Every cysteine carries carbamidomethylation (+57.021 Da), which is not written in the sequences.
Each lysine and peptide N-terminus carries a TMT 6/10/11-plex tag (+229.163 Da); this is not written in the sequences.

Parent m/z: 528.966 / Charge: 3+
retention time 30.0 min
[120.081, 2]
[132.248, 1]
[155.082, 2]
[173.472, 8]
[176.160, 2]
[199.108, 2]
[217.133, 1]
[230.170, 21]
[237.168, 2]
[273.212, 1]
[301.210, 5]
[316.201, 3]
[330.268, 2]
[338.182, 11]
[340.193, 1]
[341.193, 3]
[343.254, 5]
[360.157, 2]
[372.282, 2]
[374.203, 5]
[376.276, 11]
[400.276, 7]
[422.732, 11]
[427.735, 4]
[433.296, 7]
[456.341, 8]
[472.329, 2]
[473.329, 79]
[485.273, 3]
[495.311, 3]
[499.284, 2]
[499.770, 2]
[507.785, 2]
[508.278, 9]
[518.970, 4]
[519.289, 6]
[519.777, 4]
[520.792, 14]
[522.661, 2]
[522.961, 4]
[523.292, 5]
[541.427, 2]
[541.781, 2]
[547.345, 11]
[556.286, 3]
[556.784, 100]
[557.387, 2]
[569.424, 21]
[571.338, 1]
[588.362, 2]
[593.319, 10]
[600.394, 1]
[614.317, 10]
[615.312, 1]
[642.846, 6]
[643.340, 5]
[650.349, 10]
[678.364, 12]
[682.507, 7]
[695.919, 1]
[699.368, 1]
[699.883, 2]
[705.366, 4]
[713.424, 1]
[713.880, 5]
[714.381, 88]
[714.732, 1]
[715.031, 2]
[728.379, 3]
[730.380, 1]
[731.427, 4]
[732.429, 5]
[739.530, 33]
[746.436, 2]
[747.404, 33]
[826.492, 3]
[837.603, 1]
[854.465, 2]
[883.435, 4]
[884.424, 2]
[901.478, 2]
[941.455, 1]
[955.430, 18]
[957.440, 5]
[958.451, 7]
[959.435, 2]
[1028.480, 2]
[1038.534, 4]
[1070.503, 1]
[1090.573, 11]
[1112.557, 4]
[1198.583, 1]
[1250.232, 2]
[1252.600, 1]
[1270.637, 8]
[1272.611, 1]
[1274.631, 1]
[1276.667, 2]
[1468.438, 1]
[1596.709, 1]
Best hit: AVFPSPFDPK + a sodium ion in place of a proton (+21.982 Da) (site open), probable
Precursor neutral mass: 1583.876 Da
Assigned peaks:
376.276,y1
473.329,y2
237.168,y2++
854.465,y5
427.735,y5++
1038.534,y7
519.777,y7++
593.319,y8++
642.846,y9++
301.210,b1
400.276,b2
547.345,b3
731.427,b5
1112.557,b8
713.424,b5-H2O
273.212,a1
372.282,a2
522.961,prec-H2O+++
523.292,prec-NH3+++
120.081,imm F
230.170,whole tag

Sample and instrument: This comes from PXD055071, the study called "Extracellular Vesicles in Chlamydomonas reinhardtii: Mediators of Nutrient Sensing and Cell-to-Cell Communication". Sample species: Chlamydomonas reinhardtii. Sample conditions: material: extracellular vesicles from culture medium. Digestion was done with trypsin. Fragmentation: HCD; instrument: Orbitrap Fusion.